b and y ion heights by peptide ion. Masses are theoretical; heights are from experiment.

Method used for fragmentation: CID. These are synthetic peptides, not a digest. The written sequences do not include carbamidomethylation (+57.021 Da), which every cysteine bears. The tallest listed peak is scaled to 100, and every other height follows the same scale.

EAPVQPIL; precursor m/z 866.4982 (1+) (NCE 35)
342.2387 16 y3
397.2082 2 b4
470.2973 11 y4
525.2667 53 b5
622.3195 5 b6
666.4185 100 y6
735.4036 33 b7
737.4556 1 y7

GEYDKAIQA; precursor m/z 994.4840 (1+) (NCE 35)
350.1347 3 b3
465.1616 9 b4
530.3297 3 y5
593.2566 16 b5
645.3566 4 y6
664.2937 40 b6
777.3777 100 b7
808.4199 9 y7
905.4363 46 b8

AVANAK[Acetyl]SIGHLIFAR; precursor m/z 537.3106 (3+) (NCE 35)
171.1128 5 b2
242.1499 2 b3
356.1928 2 b4
378.7294 1 y6++
393.2245 2 y3
407.2401 3 y7++
427.2299 1 b5
463.7822 2 y8++
506.3085 2 y4
507.2982 5 y9++
592.3510 16 y10++
597.3355 3 b6
627.8695 20 y11++
684.3675 1 b7
684.8910 28 y12++
720.4095 100 y13++
813.4730 1 y7

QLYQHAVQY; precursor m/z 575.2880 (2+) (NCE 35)
182.0812 8 y1
242.1499 2 b2
310.1397 25 y2
405.2133 2 b3
409.2082 2 y3
420.7218 6 b7++
484.7511 100 b8++
617.3042 2 y5
741.3679 4 b6
745.3628 2 y6
840.4363 37 b7
908.4261 8 y7
968.4948 10 b8

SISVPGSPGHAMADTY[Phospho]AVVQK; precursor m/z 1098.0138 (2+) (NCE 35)
374.2398 7 y3
387.2238 1 b4
473.3082 4 y4
544.3453 4 y5
561.2740 3 b12++
596.7926 2 b13++
628.3301 1 b7
704.8299 1 b15++
707.3152 5 y12++
735.8260 5 y13++
782.4043 2 b9
784.3524 23 y14++
787.3750 4 y6
827.8684 11 y15++
856.3791 17 y16++
888.4227 21 y7
904.9055 100 y17++
911.3975 1 b18++
919.4632 6 b10
954.4397 10 y18++
960.9317 1 b19++
990.5003 7 b11
997.9557 8 y19++
1003.4496 9 y8
1054.4978 6 y20++
1074.4867 12 y9
1121.5408 4 b12
1192.5779 6 b13
1205.5272 10 y10
1276.5643 14 y11
1307.6049 15 b14
1408.6526 2 b15
1413.6232 4 y12
1470.6447 5 y13
1567.6975 24 y14
1651.6823 2 b16
1654.7295 2 y15
1711.7510 5 y16
1722.7194 2 b17
1808.8037 13 y17
1821.7877 6 b18
1920.8562 9 b19

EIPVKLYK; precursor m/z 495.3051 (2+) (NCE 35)
243.1339 14 b2
310.1761 1 y2
325.7154 1 y5++
374.2418 71 y6++
423.2602 2 y3
430.7838 23 y7++
551.3552 3 y4
650.4236 1 y5
747.4763 100 y6
843.4974 2 b7

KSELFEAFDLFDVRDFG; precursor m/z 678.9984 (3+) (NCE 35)
338.1347 2 y3
428.2034 9 y7++
458.2609 3 b4
476.7424 2 b8++
484.7455 4 y8++
494.2358 13 y4
534.2559 3 b9++
542.2589 2 y9++
590.7979 17 b10++
593.3042 13 y5
605.3293 25 b5
615.7931 1 y10++
651.3117 4 y11++
664.3321 26 b11++
708.3311 32 y6
721.8455 18 b12++
734.3719 3 b6
771.3798 17 b13++
805.4091 4 b7
849.4303 39 b14++
855.3995 25 y7
906.9438 100 b15++
952.4775 3 b8
953.9465 2 y16++
968.4836 2 y8
980.4780 5 b16++
1067.5044 9 b9
1180.5885 8 b10

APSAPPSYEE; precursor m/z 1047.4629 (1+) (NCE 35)
608.3038 2 b7
624.2512 3 y5
721.3039 100 y6
771.3672 7 b8
792.3410 9 y7
879.3730 3 y8
900.4098 12 b9
976.4258 2 y9

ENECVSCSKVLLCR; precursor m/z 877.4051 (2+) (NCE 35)
335.1496 16 y2
373.1354 3 b3
448.2337 29 y3
518.2755 2 y8++
533.1660 2 b4
561.3177 70 y4
597.2499 1 b10++
611.3257 4 y10++
632.2344 6 b5
660.3862 40 y5
691.3411 56 y11++
719.2665 3 b6
755.8624 36 y12++
788.4811 21 y6
790.3493 2 b13++
812.8839 21 y13++
966.3292 2 b8
1035.5438 25 y8
1094.4241 5 b9
1122.5758 100 y9
1193.4926 26 b10
1221.6442 21 y10
1306.5767 13 b11
1381.6749 6 y11
1419.6606 9 b12
1510.7174 1 y12
1579.6913 2 b13

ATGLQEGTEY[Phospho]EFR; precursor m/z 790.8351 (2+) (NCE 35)
230.1135 1 b3
322.1874 8 y2
343.1976 13 b4
451.2299 16 y3
471.2562 15 b5
491.1893 6 y7++
555.7106 4 y8++
600.2988 27 b6
619.7399 19 y9++
657.3203 12 b7
676.2819 44 y10++
694.2596 33 y4
704.7927 43 y11++
755.3165 34 y12++
758.3679 81 b8
823.3022 19 y5
887.4105 9 b9
924.3499 22 y6
981.3713 100 y7
1110.4139 48 y8
1130.4402 5 b10
1238.4725 9 y9
1259.4828 10 b11
1351.5566 8 y10
1406.5511 7 b12
1408.5780 5 y11